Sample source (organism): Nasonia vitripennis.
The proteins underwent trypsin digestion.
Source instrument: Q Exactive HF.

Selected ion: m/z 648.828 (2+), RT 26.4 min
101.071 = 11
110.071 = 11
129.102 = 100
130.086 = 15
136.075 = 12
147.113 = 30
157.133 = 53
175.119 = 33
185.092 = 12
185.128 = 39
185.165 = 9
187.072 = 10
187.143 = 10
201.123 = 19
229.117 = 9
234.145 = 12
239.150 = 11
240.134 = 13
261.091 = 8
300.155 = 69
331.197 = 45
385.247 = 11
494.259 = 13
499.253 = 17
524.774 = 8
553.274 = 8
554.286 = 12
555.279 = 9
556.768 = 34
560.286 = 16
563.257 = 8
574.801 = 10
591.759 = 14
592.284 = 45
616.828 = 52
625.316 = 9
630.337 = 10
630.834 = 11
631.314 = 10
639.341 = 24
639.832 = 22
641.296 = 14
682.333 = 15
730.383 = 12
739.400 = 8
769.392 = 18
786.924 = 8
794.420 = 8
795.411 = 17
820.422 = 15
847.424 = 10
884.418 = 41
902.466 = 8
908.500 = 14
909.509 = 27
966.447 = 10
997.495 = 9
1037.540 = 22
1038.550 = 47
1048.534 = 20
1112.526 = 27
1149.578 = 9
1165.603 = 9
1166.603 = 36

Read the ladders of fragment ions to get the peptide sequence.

In neutral form, the 2+ precursor at m/z 648.828 has a mass of 1295.641 Da.

We read the y series from the C-terminus, starting from water plus a proton (19.018):
y1 147.113: +128.095 = K
y2 234.145: +87.032 = S
y3 331.197: +97.052 = P
y4 494.259: +163.062 = Y
y5 641.296: +147.037 = M(+15.99)
y6 769.392: +128.096 = K
y7 884.418: +115.026 = D
y8 997.495: +113.077 = L/I
y9 1112.526: +115.031 = D
Last y ion to MH+: 184.12 = maybe A + L/I; order not shown

The b series goes from the N-terminus, and its starting value is a proton (1.007):
b2 185.128: +184.121 = maybe A + L/I; order not shown
b3 300.155: +115.027 = D

These singly charged ions give only part of the sequence: (184.121 Da)DLDKM[+15.9949]YPSK. Each L may be isoleucine.

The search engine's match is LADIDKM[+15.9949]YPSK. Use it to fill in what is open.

184.121: LA, 184.121 by calculation
Peptide mass: 1295.643 Da (calculated).

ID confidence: high, 99%
Annotated peaks: 129.102 (y_1-H2O) | 130.086 (y_1-NH3) | 136.075 (Imm-Y) | 147.113 (y_1) | 157.133 (a_2) | 185.092 (int(PS)) | 185.128 (b_2) | 187.072 (int(AD)) | 201.123 (int(DI-CO)) | 229.117 (int(DI)) | 234.145 (y_2) | 300.155 (b_3) | 331.197 (y_3) | 494.259 (y_4) | 499.253 (y_8++) | 556.768 (y_9++) | 560.286 (y_10-CH4SO++) | 592.284 (y_10++) | 616.828 (prec-CH4SO++) | 641.296 (y_5) | 739.400 (b_7-CH4SO) | 769.392 (y_6) | 820.422 (y_7-CH4SO) | 884.418 (y_7) | 902.466 (b_8-CH4SO) | 997.495 (y_8) | 1048.534 (y_9-CH4SO) | 1112.526 (y_9)
Probable second peptide in the scan: EAGEGLIAAGNHR (2+, m/z 647.83): 175.119 (y_1) | 625.316 (y_6) | 908.500 (y_9) | 1037.540 (y_10) | 1165.603 (y_12)